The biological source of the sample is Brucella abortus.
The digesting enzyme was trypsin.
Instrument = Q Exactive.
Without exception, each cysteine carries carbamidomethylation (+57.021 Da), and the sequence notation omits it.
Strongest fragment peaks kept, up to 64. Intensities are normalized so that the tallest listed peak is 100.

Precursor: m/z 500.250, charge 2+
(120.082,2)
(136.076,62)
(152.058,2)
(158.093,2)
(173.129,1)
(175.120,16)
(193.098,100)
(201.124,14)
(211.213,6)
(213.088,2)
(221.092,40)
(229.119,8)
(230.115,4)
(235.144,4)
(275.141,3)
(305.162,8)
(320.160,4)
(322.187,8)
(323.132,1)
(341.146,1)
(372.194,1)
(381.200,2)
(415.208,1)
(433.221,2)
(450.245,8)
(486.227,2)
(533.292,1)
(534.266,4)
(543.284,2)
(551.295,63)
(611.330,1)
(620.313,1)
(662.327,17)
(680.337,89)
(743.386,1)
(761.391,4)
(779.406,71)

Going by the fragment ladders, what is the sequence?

The 2+ precursor ion, m/z 500.250, has neutral mass 998.485 Da.

y series, C-terminal end first, starting from the mass of water plus a proton (19.018):
y1 175.120: +156.102 = R
y2 322.187: +147.067 = F
y3 450.245: +128.058 = Q
y4 551.295: +101.050 = T
y5 680.337: +129.042 = E
y6 779.406: +99.069 = V
The last y ion falls 220.09 short of MH+, which corresponds to a gap (could be G + Y, in either order)

Start at 1.007 (a proton) and follow the b series from the N-terminus:
b2 221.092: +220.085 = a gap (could be G + Y, in either order)
b3 320.160: +99.068 = V

These singly charged ions give only part of the sequence: <gap 220.085>VETQFR.

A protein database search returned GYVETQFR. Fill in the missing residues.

220.085 Da is GY, whose residues add up to 220.085.
Peptide mass: 998.482 Da (calculated).

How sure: 99%
Ion assignments: immonium F 120.082, immonium Y 136.076, y1-NH3 158.093, y1 175.120, a2 193.098, internal VE-CO 201.124, b2 221.092, internal VE 229.119, internal TQ 230.115, y2-NH3 305.162, b3 320.160, y2 322.187, y6-H2O++ 381.200, y3-NH3 433.221, y3 450.245, y4-NH3 534.266, y4 551.295, y5-H2O 662.327, y5 680.337, y6-H2O 761.391, y6 779.406